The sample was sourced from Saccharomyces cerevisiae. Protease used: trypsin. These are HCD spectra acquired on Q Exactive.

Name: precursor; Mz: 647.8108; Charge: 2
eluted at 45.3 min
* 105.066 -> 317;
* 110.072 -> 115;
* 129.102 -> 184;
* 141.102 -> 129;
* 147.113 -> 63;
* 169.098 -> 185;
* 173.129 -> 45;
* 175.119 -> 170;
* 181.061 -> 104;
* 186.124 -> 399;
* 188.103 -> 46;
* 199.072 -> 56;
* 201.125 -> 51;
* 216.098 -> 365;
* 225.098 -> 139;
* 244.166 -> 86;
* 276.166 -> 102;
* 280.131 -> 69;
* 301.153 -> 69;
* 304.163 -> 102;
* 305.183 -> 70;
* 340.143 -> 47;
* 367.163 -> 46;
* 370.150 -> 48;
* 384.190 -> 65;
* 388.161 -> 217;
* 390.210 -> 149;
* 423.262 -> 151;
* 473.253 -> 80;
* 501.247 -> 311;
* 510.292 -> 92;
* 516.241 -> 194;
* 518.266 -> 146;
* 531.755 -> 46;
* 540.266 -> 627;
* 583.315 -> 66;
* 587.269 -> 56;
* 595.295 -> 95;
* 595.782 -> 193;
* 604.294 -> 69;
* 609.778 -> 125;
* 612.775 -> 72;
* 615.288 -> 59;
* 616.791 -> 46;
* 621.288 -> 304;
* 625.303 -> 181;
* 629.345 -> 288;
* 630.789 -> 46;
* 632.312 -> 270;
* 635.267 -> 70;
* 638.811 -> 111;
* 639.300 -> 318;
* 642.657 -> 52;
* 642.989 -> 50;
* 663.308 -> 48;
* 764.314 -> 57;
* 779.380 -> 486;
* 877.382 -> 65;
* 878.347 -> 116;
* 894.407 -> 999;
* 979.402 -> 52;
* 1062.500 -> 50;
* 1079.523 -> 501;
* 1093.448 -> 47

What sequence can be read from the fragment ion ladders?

Precursor m/z 647.8108 at 2+ works out to 1293.607 Da neutral mass.

Reading the y ions from the C-terminus, with water plus a proton (19.018) as the start:
y1 175.119: +156.101 = R
y2 276.166: +101.047 = T
y3 390.210: +114.044 = N
y4 518.266: +128.056 = Q
y5 632.312: +114.046 = N
y6 779.380: +147.068 = F
y7 894.407: +115.027 = D
y8 1079.523: +185.116 = K(+57.02)
Taking the last y ion from MH+ leaves 215.09 = a mass that would fit N + T, or Q + S

Stepping through the b ions from the N-terminus, beginning from a proton (1.007):
b2 216.098: +215.091 = a mass that would fit N + T, or Q + S
b 516.241: +300.143 = a gap, left open
b 663.308: +147.067 = F

Sequence with mass gaps: <215.091>K(+57.02)DFNQNTR.

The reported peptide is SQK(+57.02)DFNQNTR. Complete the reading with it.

- SQ: calculated 215.091, observed 215.091
Whole peptide: calculated 1293.606 Da, measured 1293.607.

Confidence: 0.90
Assignments:
y7 894.407
y8(2+) 540.266
y8 1079.523
y6 779.380
b2 216.098
parent-NH3(2+) 639.300
y4-NH3 501.247
y5 632.312
b4 516.241
y9-NH3(2+) 595.782
y1 175.119
y3 390.210
y4 518.266
parent-H2O(2+) 638.811
y2 276.166
y9-H2O(2+) 595.295
y9(2+) 604.294
internal K(+57.02)D 301.153
y7-NH3 877.382
b3-NH3 384.190
y5-NH3 615.288
b2-NH3 199.072
y8-NH3 1062.500
b5 663.308
y8-NH3(2+) 531.755
a2 188.103